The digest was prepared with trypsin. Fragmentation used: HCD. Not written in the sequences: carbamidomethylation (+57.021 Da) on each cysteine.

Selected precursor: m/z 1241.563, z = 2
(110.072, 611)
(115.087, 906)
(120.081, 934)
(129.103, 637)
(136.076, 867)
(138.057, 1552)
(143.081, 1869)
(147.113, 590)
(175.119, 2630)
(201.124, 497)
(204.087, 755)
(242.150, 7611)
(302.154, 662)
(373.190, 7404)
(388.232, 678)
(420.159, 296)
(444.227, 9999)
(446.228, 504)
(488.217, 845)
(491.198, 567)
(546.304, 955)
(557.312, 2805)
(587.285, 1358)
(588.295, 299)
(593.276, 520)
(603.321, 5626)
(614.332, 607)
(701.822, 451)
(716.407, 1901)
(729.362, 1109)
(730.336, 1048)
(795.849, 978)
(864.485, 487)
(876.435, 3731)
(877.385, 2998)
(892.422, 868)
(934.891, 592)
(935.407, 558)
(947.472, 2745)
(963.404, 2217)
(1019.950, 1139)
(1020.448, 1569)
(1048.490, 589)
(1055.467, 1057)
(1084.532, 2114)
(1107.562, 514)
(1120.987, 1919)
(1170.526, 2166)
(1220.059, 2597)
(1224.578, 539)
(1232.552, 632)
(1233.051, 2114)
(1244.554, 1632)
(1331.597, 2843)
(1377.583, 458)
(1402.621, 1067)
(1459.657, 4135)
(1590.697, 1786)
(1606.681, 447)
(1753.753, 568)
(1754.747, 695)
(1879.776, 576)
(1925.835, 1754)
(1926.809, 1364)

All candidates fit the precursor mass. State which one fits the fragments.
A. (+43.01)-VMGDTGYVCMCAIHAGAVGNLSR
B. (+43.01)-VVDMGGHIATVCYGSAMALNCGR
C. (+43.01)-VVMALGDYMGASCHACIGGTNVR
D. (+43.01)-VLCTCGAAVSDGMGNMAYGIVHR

Candidate C. b and y ions matched in the spectrum: 5 for A, 9 for B, 34 for C and 3 for D.

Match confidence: secure
Explained peaks: Imm-H (110.072); a1 (115.087); Imm-Y (136.076); b1 (143.081); y1 (175.119); b2 (242.150); int. VMA (302.154); b3 (373.190); y3 (388.232); b4 (444.227); y5 (546.304); b5 (557.312); y6 (603.321); b6 (614.332); y13^2 (701.822); y7 (716.407); b7 (729.362); y14^2 (730.336); y15^2 (795.849); y8 (876.435); y16^2 (877.385); b8 (892.422); y17^2 (934.891); y9 (947.472); y18^2 (963.404); y19^2 (1019.950); y19^2 iso1 (1020.448); y20^2 (1055.467); y10 (1084.532); y21^2 (1120.987); y22^2 (1170.526); precursor-18^2 (1232.552); precursor-17^2 (1233.051); y11 (1244.554); y12 (1331.597); y13 (1402.621); y14 (1459.657); y15 (1590.697); b15 (1606.681); y16 (1753.753); y16 iso1 (1754.747); b17 (1879.776)